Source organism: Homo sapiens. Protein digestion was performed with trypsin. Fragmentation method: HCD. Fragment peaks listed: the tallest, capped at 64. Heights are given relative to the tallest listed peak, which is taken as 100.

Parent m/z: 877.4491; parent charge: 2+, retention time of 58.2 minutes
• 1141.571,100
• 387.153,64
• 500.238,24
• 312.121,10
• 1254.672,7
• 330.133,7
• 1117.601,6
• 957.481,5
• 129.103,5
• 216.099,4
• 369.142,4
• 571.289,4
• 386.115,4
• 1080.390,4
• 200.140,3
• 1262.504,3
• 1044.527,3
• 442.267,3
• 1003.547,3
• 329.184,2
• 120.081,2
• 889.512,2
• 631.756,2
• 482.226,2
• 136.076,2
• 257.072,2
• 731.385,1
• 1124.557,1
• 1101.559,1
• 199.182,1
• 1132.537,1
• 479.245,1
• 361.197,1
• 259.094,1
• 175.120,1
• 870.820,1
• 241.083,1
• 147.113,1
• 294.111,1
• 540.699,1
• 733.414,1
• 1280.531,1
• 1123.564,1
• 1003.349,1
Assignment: [Acetyl]-ESAGLIPSPELQEWR
Match confidence: firm
PTMs: acetylation on the N-terminus | Bonds covered: 10 of 14 | Source protein: 55 kDa erythrocyte membrane protein (MPP1, Q00013) | Protein positions: 213-227 | Measured neutral mass: 1752.884 Da
Annotation: 175.12 (y1), 361.20 (y2), 731.39 (y5), 957.48 (y7), 479.25 (y7^2+), 1044.53 (y8), 1141.57 (y9), 571.29 (y9^2+), 1254.67 (y10), 259.09 (b2), 330.13 (b3), 387.15 (b4), 500.24 (b5), 1123.56 (y9-18), 1124.56 (y9-17), 241.08 (b2-18), 312.12 (b3-18), 369.14 (b4-18), 482.23 (b5-18), 216.10 (int(SAG)), 329.18 (int(SAGL))